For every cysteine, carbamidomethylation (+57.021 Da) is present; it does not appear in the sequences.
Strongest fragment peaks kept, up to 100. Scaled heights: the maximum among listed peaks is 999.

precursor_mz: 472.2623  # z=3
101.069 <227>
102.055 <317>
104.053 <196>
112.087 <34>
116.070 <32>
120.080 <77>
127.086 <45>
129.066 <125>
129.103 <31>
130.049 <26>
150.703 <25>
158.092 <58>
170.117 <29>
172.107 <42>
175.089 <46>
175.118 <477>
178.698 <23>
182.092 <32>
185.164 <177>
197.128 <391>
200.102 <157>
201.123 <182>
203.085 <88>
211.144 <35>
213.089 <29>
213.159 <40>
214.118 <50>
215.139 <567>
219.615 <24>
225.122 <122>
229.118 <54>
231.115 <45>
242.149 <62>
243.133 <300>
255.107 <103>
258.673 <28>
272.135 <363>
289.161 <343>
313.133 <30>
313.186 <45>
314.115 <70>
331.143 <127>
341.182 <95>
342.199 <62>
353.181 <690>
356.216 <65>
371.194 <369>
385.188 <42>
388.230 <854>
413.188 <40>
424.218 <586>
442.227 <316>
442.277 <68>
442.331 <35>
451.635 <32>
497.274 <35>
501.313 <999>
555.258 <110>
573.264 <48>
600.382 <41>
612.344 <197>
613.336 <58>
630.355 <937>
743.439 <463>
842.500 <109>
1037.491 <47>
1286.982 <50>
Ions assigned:
175.118  y1
289.161  y2
388.230  y3
501.313  y4
630.355  y5
743.439  y6
842.500  y7
243.133  b2
371.194  b3
442.227  b4
573.264  b5
158.092  y1-NH3
272.135  y2-NH3
612.344  y5-H2O
225.122  b2-H2O
353.181  b3-H2O
424.218  b4-H2O
555.258  b5-H2O
102.055  a1
215.139  a2
172.107  int. QA-CO
175.089  int. AM-CO
185.164  int. VL-CO
200.102  int. QA
203.085  int. AM
213.159  int. VL
214.118  int. VN
231.115  int. MV
242.149  int. IQ
313.186  int. IQA
331.143  int. QAM
342.199  int. VLE
356.216  int. LEI
101.069  Q immonium
104.053  M immonium
112.087  R-NH3 immonium
Best hit: EIQAMVLEIVNR [very high]
Chemical formula: C61H107N17O19S | Theoretical neutral mass: 1413.7650 Da | Precursor mass error: +0.1 ppm

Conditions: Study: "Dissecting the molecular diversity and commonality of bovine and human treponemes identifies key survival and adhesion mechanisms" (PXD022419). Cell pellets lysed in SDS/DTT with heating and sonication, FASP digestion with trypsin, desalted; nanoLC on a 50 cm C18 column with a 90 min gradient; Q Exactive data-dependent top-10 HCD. Sample conditions: material: cell pellet. Enzyme used for proteolysis: trypsin. These spectra were measured on Q Exactive.